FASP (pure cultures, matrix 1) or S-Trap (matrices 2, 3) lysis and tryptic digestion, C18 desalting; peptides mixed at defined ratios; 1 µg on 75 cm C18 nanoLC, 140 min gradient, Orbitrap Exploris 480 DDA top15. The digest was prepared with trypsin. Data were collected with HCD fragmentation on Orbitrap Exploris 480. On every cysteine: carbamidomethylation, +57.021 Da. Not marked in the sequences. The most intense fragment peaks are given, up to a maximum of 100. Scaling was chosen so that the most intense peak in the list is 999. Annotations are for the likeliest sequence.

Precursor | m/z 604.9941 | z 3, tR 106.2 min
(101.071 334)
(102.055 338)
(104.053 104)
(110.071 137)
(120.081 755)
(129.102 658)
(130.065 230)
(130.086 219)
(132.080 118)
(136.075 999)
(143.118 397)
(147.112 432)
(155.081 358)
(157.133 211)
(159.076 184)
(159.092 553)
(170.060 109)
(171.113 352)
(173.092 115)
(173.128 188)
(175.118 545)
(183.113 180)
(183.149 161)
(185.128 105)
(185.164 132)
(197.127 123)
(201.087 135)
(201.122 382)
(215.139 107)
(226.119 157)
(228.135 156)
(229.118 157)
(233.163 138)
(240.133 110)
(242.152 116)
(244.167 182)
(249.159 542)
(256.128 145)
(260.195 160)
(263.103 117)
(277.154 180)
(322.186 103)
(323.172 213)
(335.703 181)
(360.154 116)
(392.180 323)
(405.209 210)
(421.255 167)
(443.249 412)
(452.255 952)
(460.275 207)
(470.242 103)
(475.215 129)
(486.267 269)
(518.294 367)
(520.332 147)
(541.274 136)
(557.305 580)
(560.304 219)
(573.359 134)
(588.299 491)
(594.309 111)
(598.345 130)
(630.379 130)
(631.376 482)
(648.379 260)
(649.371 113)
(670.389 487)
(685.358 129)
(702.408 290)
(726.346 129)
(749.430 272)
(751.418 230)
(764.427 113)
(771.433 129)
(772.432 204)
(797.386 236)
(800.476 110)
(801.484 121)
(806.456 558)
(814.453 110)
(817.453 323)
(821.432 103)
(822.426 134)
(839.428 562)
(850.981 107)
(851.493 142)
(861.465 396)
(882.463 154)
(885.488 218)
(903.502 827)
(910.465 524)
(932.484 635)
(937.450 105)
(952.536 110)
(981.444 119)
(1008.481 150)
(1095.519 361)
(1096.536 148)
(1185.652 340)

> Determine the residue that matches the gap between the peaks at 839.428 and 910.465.
A gap of 71.037 fits alanine (A), residue mass 71.037.

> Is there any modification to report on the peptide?
No reportable modification.

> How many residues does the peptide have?
17 residues.

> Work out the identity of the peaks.
ion	m/z
y1 +R	175.118
y2 +F	322.186
y3 +V	421.255
y5 +QV	648.379
y6 +T	749.430
y7 +G	806.456
y8 +P	903.502
y8++	452.255
b4	475.215
b5 +I	588.299
b6 +P	685.358
b8 +PG	839.428
b9 +A	910.465
y8-H2O	885.488
y8-H2O++	443.249
a5	560.304
PGA internal	226.119
PGT internal	256.128
PPGA internal	323.172
imm Q	101.071
imm E	102.055
imm F	120.081

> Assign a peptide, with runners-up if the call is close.
1. FPTEIPPGAPGTQVVFR 0.99
Likely interfering peptide: LYDFLAPVDR [z=2] - b2 277.154, b3 392.180, y4 486.267, y5 557.305, y6 670.389, y7 817.453, y8 932.484